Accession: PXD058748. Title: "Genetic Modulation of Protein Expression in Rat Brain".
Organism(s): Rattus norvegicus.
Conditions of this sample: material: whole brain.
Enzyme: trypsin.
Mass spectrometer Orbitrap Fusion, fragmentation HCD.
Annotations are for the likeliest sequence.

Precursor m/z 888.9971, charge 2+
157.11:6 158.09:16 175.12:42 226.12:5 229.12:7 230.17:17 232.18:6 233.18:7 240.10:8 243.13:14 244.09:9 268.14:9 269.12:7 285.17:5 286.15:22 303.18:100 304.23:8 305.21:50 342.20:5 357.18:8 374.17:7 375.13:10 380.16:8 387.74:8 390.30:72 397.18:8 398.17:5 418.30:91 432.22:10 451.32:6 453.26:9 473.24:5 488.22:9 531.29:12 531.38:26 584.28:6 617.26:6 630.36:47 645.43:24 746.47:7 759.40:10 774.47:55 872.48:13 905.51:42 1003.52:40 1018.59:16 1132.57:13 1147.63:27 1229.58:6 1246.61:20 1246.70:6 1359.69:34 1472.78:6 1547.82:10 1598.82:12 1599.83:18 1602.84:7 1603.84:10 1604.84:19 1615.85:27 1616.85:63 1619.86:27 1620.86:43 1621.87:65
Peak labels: 157.11 -> y1-H2O | 158.09 -> y1-NH3 | 175.12 -> y1 | 229.12 -> internal EV | 243.13 -> internal LE | 244.09 -> internal NE | 285.17 -> y2-H2O | 286.15 -> y2-NH3 | 303.18 -> y2 | 305.21 -> intact tag | 342.20 -> internal LEV | 357.18 -> internal LNE | 374.17 -> internal EML | 375.13 -> internal NEM | 390.30 -> a1 | 418.30 -> b1 | 432.22 -> y3 | 473.24 -> internal MLEV | 488.22 -> internal LNEM | 531.29 -> y4 | 531.38 -> b2 | 630.36 -> y5 | 645.43 -> b3 | 746.47 -> a4 | 759.40 -> y6 | 774.47 -> b4 | 872.48 -> y7 | 905.51 -> b5 | 1003.52 -> y8 | 1018.59 -> b6 | 1132.57 -> y9 | 1147.63 -> b7 | 1229.58 -> y10-NH3 | 1246.61 -> y10 | 1246.70 -> b8 | 1359.69 -> y11
Proposed sequence: [TMTpro]-ILNEMLEVVEQR
P(correct): 0.99
Mods: a TMTpro tag on the N-terminus
Molecular formula: C71[13C]7H134N18[15N]2O24S
Theoretical neutral mass: 1775.9776 Da
Explained intensity: 67%
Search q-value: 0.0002
Residues whose order the peaks leave open: none